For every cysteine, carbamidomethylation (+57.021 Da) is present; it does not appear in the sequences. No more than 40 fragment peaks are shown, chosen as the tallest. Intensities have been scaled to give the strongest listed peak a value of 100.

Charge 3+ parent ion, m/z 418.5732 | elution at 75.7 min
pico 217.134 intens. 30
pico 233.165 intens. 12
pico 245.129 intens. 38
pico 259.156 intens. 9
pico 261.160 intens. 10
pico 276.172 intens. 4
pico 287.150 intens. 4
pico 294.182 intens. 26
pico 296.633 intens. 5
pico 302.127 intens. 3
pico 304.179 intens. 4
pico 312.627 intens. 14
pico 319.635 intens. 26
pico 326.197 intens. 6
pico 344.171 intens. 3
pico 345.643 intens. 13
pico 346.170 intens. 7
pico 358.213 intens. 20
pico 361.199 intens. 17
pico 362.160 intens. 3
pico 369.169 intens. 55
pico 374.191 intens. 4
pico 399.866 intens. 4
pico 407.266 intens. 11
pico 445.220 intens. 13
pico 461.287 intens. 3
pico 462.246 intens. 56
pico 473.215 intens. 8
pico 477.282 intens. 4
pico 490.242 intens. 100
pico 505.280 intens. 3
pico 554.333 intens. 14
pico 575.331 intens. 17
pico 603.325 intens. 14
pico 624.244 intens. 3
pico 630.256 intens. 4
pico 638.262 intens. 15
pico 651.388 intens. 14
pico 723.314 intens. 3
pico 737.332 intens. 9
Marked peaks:
- y2, 294.182
- y3, 407.266
- y4, 554.333
- y5, 651.388
- y5²⁺, 326.197
- b2, 304.179
- b3, 361.199
- b4, 490.242
- b5, 603.325
- y2-H2O, 276.172
- b2-NH3, 287.150
- b3-NH3, 344.171
- b4-NH3, 473.215
- a4, 462.246
- a5, 575.331
- int LPF, 358.213
- int PFLF, 505.280
Peptide matches:
1. RFGELPFLFK (secure, 99%)
Modifications: none
Elemental formula: C63H92N14O13
Calculated monoisotopic mass: 1252.6968 Da
Intensity explained: 53%
Cleavages seen: 7 of 9
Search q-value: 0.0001
Order not shown by the fragments: R1-F2, F9-K10

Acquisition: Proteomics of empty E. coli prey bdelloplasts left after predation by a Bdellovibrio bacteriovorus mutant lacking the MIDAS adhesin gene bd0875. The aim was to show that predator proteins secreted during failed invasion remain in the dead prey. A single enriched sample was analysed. Experimental condition: organism: Escherichia coli prey with Bdellovibrio bacteriovorus predator; strain: B. bacteriovorus HD100 Δbd0875 on E. coli S17-1; material: empty bdelloplasts enriched by Percoll gradient; genotype: predator deletion of bd0875 (MIDAS adhesin). Digested with trypsin. Fragment spectra were generated by HCD and measured on Q Exactive.